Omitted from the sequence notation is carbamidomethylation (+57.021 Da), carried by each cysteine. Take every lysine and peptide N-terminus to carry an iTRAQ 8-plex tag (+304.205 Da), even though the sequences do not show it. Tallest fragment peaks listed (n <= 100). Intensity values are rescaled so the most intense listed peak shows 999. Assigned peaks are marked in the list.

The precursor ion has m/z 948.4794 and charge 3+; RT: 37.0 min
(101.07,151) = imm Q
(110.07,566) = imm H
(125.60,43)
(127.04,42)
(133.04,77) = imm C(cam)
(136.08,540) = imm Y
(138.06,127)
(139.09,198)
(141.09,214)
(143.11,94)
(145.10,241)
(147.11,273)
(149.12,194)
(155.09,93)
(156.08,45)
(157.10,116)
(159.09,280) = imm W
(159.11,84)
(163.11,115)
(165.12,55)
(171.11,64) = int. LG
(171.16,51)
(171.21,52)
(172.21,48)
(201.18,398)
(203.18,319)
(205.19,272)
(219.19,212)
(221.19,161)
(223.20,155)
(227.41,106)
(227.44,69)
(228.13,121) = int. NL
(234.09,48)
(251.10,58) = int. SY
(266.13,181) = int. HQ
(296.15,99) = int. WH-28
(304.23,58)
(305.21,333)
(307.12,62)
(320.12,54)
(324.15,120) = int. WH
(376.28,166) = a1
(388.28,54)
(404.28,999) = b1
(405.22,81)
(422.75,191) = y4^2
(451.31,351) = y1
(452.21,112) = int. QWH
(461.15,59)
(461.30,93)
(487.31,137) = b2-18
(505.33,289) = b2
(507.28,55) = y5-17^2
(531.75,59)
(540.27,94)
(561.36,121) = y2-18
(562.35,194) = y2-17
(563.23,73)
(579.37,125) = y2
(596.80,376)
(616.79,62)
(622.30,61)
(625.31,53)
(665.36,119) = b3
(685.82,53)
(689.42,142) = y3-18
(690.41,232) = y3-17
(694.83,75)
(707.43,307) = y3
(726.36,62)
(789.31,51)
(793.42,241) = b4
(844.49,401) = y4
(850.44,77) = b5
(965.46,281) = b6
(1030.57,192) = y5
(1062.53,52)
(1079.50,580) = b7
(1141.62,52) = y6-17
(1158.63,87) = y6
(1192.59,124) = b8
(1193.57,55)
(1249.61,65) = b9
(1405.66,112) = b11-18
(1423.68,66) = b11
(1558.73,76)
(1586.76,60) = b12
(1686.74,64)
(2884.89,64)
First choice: VTCQGDNLGSSYVQWHQQK 99%
PTMs: only the fixed ones
Chemical formula: C109[13C]14H191N35[15N]2O38S
Monoisotopic mass: 2842.4282 Da
Precursor error: -4.2 ppm
Bond coverage: 17 of 18
Order not fixed by the main ion series: none

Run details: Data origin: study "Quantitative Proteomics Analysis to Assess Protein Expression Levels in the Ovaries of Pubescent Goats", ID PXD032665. Sample from Capra hircus. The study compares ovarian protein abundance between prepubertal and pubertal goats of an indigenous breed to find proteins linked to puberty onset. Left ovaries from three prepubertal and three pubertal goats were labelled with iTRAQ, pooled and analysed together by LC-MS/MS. Sample conditions: strain: Anhui white goat; material: ovary; itraq mix: prepubertal and pubertal ovaries. Digested with trypsin. Instrument: Q Exactive HF.